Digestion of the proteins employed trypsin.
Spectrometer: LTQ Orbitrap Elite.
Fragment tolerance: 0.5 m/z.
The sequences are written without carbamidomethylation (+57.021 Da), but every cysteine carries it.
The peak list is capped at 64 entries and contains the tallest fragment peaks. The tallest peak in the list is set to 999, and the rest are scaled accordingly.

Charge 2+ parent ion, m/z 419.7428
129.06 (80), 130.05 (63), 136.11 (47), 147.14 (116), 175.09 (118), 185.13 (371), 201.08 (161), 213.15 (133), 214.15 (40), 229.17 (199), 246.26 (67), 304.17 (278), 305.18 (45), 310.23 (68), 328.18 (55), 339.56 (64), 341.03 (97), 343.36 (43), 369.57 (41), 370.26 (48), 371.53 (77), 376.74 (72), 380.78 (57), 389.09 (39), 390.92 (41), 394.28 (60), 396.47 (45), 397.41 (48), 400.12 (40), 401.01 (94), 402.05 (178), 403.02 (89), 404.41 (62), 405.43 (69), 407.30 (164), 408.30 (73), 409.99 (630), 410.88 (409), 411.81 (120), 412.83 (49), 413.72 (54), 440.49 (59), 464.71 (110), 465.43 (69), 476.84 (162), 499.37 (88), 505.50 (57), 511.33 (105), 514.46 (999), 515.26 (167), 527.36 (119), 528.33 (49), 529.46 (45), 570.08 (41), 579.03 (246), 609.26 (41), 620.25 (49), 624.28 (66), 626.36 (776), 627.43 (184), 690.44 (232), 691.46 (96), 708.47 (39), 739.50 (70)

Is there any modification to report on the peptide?
No, none to report.

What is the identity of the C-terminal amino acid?
K, that is, lysine.

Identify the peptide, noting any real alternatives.
VIDGLHGK
Confidence: highly likely, 95%
Other possibilities: none in contention

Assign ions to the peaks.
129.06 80 unassigned
130.05 63 unassigned
136.11 47 unassigned
147.14 116 y1
175.09 118 unassigned
185.13 371 a2
201.08 161 unassigned
213.15 133 b2
214.15 40 unassigned
229.17 199 unassigned
246.26 67 unassigned
304.17 278 unassigned
305.18 45 unassigned
310.23 68 b3-H2O
328.18 55 b3
339.56 64 unassigned
341.03 97 unassigned
343.36 43 unassigned
369.57 41 unassigned
370.26 48 y7++
371.53 77 unassigned
376.74 72 unassigned
380.78 57 unassigned
389.09 39 unassigned
390.92 41 unassigned
394.28 60 unassigned
396.47 45 unassigned
397.41 48 unassigned
400.12 40 unassigned
401.01 94 unassigned
402.05 178 unassigned
403.02 89 unassigned
404.41 62 unassigned
405.43 69 unassigned
407.30 164 unassigned
408.30 73 unassigned
409.99 630 unassigned
410.88 409 unassigned
411.81 120 unassigned
412.83 49 unassigned
413.72 54 unassigned
440.49 59 unassigned
464.71 110 unassigned
465.43 69 unassigned
476.84 162 unassigned
499.37 88 unassigned
505.50 57 unassigned
511.33 105 y5
514.46 999 unassigned
515.26 167 unassigned
527.36 119 unassigned
528.33 49 unassigned
529.46 45 unassigned
570.08 41 unassigned
579.03 246 unassigned
609.26 41 unassigned
620.25 49 unassigned
624.28 66 unassigned
626.36 776 y6
627.43 184 y6 isotope
690.44 232 unassigned
691.46 96 unassigned
708.47 39 unassigned
739.50 70 y7

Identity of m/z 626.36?
Peak at m/z 626.36, assigned y6: the last 6 residues (DGLHGK), charge 1+.

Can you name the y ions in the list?
y1, y5, y6 and y7.

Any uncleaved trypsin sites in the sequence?
Zero missed sites.

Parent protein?
Uncharacterized protein (Tb11.02.4810, Q384X3), residues 218 to 225.